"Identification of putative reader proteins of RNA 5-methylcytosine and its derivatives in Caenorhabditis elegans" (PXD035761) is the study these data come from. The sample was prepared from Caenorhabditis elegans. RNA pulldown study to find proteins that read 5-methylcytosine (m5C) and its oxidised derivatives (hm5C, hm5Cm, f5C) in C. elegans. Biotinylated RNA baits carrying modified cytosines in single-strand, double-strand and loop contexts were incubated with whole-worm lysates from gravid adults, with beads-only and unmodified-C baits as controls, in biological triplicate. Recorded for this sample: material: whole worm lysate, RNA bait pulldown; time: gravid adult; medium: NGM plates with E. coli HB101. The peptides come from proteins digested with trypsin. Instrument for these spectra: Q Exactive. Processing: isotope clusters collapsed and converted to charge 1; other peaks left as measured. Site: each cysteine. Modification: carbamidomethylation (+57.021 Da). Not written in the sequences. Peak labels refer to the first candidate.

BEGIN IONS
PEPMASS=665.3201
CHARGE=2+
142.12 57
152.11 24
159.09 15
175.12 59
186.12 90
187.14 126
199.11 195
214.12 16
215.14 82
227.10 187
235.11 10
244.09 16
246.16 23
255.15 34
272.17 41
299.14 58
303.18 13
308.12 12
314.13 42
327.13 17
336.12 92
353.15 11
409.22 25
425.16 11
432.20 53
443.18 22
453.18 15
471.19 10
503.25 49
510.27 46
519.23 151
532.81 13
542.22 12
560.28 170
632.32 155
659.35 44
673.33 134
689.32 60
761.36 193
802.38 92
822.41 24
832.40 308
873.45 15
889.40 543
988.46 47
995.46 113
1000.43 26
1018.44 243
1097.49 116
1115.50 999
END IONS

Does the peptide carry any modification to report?
No.

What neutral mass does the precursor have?
1328.626 Da = 2 × (m/z − 1.00728).

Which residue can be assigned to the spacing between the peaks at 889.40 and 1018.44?
The gap equals 129.04 and corresponds to glutamate (E), which has a residue mass of 129.04.

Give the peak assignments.
175.12 y1 | 409.22 y3 | 510.27 y4 | 673.33 y5 | 889.40 y7 | 1018.44 y8 | 1115.50 y9 | 215.14 b2 | 1000.43 y8-H2O | 1097.49 y9-H2O | 187.14 a2 | 199.11 internal-TP | 227.10 internal-PE | 235.11 internal-FS | 314.13 internal-PES | 443.18 internal-PESE

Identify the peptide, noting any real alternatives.
LTPESEYTFSR, very strong, 99%